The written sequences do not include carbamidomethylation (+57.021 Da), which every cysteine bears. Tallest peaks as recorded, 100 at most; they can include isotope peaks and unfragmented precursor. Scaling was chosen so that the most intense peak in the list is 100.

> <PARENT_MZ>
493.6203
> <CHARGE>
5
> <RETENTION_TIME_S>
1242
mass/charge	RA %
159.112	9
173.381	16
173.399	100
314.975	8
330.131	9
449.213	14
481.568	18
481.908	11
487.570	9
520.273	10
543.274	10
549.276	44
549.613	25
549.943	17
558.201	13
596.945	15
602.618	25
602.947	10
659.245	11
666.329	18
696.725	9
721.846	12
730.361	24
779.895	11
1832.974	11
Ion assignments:
y11++	666.329
y12++	730.361
y13++	779.895
y14+++	549.276
y15+++	602.618
b5	558.201
b6	659.245
y12-NH3++	721.846
y14+++ 13C	549.613
y14+++ 13C2	549.943
First choice: NPGCETCSVQTHDLVDHTHTR
Match confidence: 90%
PTMs: only the fixed ones | Calculated monoisotopic mass: 2463.0656 Da | Error: -0.2 ppm | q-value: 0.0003 | From protein: Putative adenylyltransferase/sulfurtransferase MoeZ (moeZ, A0A0D8FYZ0) | Location: 359-379 | Protein's organism: Ferrimicrobium acidiphilum | Precursor neutral mass: 2463.065 Da | Stretches of unproven order: N1-E5, T11-R21

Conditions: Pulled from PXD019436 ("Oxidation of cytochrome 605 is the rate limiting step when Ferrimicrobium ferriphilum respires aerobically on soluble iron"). The sample under study is from Ferrimicrobium acidiphilum DSM 19497. Experimental condition: run type: fraction series; strain: DSM 19497; material: cells; fraction: basic reverse phase fraction 05. Digestion: trypsin. Acquisition details: instrument Orbitrap Fusion, fragmentation HCD.